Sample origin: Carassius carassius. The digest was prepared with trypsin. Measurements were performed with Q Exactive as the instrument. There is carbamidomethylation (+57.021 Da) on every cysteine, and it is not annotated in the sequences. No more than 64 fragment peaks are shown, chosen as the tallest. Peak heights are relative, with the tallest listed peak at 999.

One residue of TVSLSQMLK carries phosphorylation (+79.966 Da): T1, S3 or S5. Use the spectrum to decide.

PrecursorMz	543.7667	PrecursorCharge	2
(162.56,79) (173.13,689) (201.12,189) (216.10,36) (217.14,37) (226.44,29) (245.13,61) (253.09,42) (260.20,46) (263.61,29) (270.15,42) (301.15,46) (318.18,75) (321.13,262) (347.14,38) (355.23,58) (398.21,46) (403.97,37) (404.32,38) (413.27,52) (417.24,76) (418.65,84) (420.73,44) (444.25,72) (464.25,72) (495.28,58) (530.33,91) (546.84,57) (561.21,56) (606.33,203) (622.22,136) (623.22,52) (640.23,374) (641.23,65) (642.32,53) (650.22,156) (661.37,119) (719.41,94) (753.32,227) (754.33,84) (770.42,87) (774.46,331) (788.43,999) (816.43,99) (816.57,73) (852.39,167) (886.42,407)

A fit to b_2 at 201.12 and y_7 at 886.42 is obtained with S3 and not with T1. The assignment to S3 agrees with y_5 at 606.33 and y_6 at 719.41, while the assignment to S5 does not. The answer is S3, corresponding to TVS[Phospho]LSQMLK.

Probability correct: 99%
Peak identities: 260.20 = y_2 +LK, 606.33 = y_5 +SQM, 719.41 = y_6 +L, 886.42 = y_7 +S[Phospho], 201.12 = b_2 +TV, 788.43 = y_7-H3PO4, 444.25 = y_8-H3PO4^2+, 270.15 = b_3-H3PO4, 173.13 = a_2, 216.10 = internal SQ, 217.14 = internal ML-CO, 245.13 = internal ML, 347.14 = internal SQM
Probable second peptide in the scan: DHADSNIVIMLVGNK [z=3] - 253.09 = b_2, 318.18 = y_3, 417.24 = y_4, 530.33 = y_5, 640.23 = b_6, 661.37 = y_6, 753.32 = b_7, 774.46 = y_7, 852.39 = b_8